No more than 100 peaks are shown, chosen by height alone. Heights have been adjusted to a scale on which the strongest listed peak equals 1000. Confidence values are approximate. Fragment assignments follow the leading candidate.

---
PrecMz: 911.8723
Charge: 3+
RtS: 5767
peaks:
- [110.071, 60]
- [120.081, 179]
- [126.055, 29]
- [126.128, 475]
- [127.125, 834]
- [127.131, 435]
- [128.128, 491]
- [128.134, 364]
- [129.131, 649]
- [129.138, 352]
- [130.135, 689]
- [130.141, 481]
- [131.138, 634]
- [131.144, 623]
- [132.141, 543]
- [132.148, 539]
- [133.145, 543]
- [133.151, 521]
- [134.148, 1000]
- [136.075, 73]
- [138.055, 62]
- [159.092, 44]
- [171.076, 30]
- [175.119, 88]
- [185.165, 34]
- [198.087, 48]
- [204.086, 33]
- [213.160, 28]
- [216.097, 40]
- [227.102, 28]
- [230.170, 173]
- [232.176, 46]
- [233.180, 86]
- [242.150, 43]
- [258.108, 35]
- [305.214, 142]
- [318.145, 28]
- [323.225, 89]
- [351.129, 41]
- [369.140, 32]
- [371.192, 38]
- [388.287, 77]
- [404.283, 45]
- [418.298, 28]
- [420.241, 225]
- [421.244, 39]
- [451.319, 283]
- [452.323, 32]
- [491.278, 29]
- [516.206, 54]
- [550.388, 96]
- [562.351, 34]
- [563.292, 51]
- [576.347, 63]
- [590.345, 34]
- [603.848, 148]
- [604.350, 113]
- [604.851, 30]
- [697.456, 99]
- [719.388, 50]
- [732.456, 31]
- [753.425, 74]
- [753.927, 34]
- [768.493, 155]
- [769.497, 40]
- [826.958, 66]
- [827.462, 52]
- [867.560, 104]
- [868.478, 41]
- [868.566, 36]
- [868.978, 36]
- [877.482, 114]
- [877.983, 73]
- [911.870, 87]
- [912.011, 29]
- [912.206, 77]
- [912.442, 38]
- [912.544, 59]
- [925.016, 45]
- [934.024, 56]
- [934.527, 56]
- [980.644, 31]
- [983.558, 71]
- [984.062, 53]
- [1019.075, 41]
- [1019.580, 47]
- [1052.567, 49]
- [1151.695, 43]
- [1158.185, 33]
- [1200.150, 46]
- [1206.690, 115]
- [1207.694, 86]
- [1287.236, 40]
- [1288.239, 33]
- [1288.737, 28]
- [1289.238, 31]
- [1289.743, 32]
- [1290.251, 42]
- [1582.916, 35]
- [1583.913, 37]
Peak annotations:
- immonium F, 120.08
- tag reporter, 126.13
- tag reporter, 127.13
- tag reporter, 127.13
- tag reporter, 128.13
- tag reporter, 128.13
- tag reporter, 129.13
- tag reporter, 129.14
- tag reporter, 130.14
- tag reporter, 130.14
- tag reporter, 131.14
- tag reporter, 131.14
- tag reporter, 132.14
- tag reporter, 132.15
- tag reporter, 133.15
- tag reporter, 133.15
- tag reporter, 134.15
- internal IV-CO, 185.17
- internal IV, 213.16
- internal QE, 258.11
- tag ion, 305.21
- b1, 420.24
- b1 M+1, 421.24
- y1, 451.32
- y1 M+1, 452.32
- b2, 491.28
- y2, 550.39
- a3, 562.35
- b5^2, 576.35
- b3, 590.35
- y3, 697.46
- b4, 719.39
- internal AVEK(tmtpro), 732.46
- b8^2, 753.43
- b8^2 M+1, 753.93
- y4, 768.49
- y4 M+1, 769.50
- b9^2, 826.96
- b9^2 M+1, 827.46
- y5, 867.56
- b10-H2O^2, 868.48
- y5 M+1, 868.57
- b10-H2O^2 M+1, 868.98
- b10^2, 877.48
- b10^2 M+1, 877.98
- p^3, 911.87
- p^3 M+1, 912.21
- p^3 M+2, 912.54
- b11-H2O^2, 925.02
- b11^2, 934.02
- b11^2 M+1, 934.53
- y6, 980.64
- b12^2, 983.56
- b12^2 M+1, 984.06
- b13^2, 1019.08
- b13^2 M+1, 1019.58
- b5, 1151.70
- y11, 1582.92
- y11 M+1, 1583.91
First choice: (tmtpro)-DAVEK(tmtpro)PQEFTIVAFVK(tmtpro) 99%
Mods: a TMTpro tag on the N-terminus, a TMTpro tag on K5 and a TMTpro tag on K16 | Elemental formula: C109[13C]21H208N22[15N]6O34 | Monoisotopic mass: 2732.5934 Da | Share of listed intensity explained: 84% | Neutral mass: 2732.595 Da

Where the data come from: The sample was taken from Homo sapiens. The protein sample was treated with trypsin for digestion. MS/MS on Orbitrap Exploris 480, fragmentation by HCD.